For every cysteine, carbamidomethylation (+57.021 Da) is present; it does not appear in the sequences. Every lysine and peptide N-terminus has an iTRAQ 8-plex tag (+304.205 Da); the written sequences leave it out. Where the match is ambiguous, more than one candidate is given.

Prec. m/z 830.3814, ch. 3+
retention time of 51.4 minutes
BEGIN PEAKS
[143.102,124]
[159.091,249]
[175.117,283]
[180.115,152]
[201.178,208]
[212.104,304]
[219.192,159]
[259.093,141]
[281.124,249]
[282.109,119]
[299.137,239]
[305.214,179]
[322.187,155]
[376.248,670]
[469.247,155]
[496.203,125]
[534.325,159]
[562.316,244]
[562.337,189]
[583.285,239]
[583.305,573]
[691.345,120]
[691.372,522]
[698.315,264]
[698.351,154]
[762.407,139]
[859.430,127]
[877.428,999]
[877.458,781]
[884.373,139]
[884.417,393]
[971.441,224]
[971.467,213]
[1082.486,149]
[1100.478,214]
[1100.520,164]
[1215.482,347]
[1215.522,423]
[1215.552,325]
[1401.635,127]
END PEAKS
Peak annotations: b_5 877.428, b_1 376.248, y_4 583.305, b_3 691.372, y_9 1215.522, y_6 884.417, int(PN) 212.104, y_1 175.117, y_5 698.315, W immonium 159.091, int(PNS-H2O) 281.124, int(PNS) 299.137, y_7 971.441, y_8 1100.478, b_2 562.337, cleaved tag 305.214, a_2 534.325, y_3 469.247, y_2 322.187, y_8-H2O 1082.486, b_4 762.407, b_5-H2O 859.430
Rank 1: AWEADPNSVDESWDNFFR - 99%
Mods: only the fixed ones; Calculated monoisotopic mass: 2488.1238 Da; Precursor error: -0.6 ppm; Matched intensity: 64%; Backbone bonds with an ion: 14 of 17

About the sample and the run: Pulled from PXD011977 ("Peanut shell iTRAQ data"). The material is from Arachis hypogaea. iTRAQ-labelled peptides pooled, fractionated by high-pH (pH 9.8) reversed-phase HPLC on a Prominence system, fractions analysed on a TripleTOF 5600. The digesting enzyme was trypsin. Spectrometer: TripleTOF 5600.